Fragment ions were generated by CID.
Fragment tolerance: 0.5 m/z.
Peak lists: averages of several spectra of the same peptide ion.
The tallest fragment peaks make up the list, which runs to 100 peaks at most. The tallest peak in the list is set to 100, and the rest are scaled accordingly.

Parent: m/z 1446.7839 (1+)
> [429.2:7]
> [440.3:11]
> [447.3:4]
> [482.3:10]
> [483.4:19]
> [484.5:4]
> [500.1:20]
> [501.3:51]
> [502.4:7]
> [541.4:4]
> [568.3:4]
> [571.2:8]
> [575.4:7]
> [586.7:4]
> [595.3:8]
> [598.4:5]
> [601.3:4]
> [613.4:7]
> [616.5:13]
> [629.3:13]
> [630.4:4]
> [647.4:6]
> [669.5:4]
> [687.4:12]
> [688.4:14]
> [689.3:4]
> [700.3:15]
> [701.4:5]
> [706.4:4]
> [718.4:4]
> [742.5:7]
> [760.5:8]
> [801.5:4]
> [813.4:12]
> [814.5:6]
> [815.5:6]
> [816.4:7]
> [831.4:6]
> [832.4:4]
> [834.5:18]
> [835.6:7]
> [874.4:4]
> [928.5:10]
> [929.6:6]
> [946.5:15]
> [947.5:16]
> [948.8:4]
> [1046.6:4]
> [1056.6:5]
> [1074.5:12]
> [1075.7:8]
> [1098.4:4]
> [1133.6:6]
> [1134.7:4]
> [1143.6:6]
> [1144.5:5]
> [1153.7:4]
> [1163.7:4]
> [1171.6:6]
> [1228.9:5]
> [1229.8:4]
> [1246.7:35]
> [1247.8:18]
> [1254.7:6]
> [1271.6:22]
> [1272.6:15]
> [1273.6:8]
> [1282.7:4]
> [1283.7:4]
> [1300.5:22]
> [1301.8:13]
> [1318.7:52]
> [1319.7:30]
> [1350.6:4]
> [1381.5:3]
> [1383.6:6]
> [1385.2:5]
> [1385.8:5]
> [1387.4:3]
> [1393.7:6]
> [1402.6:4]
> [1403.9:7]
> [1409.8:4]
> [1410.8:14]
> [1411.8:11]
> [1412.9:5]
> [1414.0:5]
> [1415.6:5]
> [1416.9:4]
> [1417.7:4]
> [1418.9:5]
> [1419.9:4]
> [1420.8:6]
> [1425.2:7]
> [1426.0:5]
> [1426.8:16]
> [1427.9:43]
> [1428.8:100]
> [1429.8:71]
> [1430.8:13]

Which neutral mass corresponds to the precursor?
It comes to 1445.777 Da, via (m/z − 1.00728) × 1.

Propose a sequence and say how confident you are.
1. AELSVIFADKPEK, probability 0.99

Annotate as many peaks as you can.
501.3 -> y(4) | 502.4 -> y(4) iso1 | 595.3 -> b(6)-H2O | 687.4 -> y(6) | 760.5 -> b(7) | 813.4 -> b(8)-H2O | 814.5 -> b(8)-H2O iso1 | 834.5 -> y(7) | 835.6 -> y(7) iso1 | 928.5 -> b(9)-H2O | 929.6 -> b(9)-H2O iso1 | 946.5 -> b(9) | 947.5 -> y(8) | 1074.5 -> b(10) | 1075.7 -> b(10) iso1 | 1246.7 -> y(11) | 1247.8 -> y(11) iso1 | 1428.8 -> prec-H2O

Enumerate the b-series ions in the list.
b7, b9 and b10.

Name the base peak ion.
m/z 1428.8 is identified as prec-H2O, representing the whole peptide after loss of water.